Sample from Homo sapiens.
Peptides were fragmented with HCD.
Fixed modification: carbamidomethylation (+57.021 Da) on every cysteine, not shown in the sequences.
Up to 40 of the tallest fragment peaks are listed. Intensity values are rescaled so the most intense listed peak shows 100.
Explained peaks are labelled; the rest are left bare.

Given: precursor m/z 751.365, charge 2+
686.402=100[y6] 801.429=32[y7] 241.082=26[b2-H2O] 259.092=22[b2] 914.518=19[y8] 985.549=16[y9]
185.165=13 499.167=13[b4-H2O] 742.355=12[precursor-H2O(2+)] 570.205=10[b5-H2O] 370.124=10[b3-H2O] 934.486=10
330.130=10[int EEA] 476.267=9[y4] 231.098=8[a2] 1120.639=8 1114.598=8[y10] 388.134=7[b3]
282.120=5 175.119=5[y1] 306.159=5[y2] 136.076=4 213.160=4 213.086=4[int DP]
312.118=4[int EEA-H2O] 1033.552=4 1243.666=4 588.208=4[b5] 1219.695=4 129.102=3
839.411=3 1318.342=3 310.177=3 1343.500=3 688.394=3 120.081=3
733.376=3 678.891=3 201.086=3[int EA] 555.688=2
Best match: EEEEALDPLGIMR - almost certain
Modifications: none; Calculated monoisotopic mass: 1500.7130 Da; Share of listed intensity explained: 79%; Precursor neutral mass: 1500.715 Da; Order taken from the database: P8-L9, G10-I11